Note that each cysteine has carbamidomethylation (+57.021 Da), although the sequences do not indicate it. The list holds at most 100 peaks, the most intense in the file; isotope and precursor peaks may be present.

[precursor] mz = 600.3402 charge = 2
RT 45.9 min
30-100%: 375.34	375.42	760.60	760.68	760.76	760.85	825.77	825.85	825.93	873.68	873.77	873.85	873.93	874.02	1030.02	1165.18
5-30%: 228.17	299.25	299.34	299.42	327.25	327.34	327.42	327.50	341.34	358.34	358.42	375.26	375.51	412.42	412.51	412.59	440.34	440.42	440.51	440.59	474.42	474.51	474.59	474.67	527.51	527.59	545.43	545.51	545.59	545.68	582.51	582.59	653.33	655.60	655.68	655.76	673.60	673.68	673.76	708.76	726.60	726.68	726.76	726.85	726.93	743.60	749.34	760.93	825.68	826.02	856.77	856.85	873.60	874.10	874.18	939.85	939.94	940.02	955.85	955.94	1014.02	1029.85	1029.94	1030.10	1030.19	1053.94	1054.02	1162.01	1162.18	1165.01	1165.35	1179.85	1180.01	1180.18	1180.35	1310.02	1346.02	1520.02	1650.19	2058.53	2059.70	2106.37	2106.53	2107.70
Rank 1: AVGVISQAVNNK
Confidence in the match: good, 90%
Precursor mass error: -0.9 ppm; Matched intensity: 28%; Backbone bonds with an ion: 10 of 11; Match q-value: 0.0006; Protein match: Cell division protein FtsZ (ftsZ, A0AAE2EJT1); Neutral mass: 1198.666 Da; Cleavage: one end was not made by the enzyme
Matched peaks: y3 at 375.34, y4 at 474.51, y5 at 545.51, y6 at 673.68, y7 at 760.76, y8 at 873.85, y10 at 1030.02, b3 at 228.17, b4 at 327.34, b5 at 440.51, b7 at 655.68, b8 at 726.76, b9 at 825.85, b10 at 939.94, b11 at 1054.02, y3-NH3 at 358.34, y7-NH3 at 743.60, y8-NH3 at 856.85, y9-NH3 at 955.85, b8-H2O at 708.76, a4 at 299.34, a5 at 412.51, b6 or y5-H2O at 527.59

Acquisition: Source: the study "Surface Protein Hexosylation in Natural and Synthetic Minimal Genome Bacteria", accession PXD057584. Species in the dataset: Mycoplasmoides genitalium G37 and Mycoplasma mycoides subsp. capri str. GM12. Stationary-phase cells grown in SP4 with maltose, PBS-washed, osmotically lysed, membranes pelleted at 36,000 x g; Rapigest, reduction/alkylation, trypsin/Lys-C digest, C18 cleanup; nanoLC C18 on Orbitrap Velos Pro, top-18 CID DDA. Experimental condition: strain: JCVI-Syn3A; material: membrane-enriched cell fraction; genotype: synthetic minimal genome; medium: SP4 medium with 3 mg/mL maltose; time: stationary phase; extract: trypsin/Lys-C digest, C18 cleanup. Protease for the digest: trypsin. The instrument in this experiment was LTQ Orbitrap Velos Pro. MS2 resolution: low (0.5 m/z tolerance).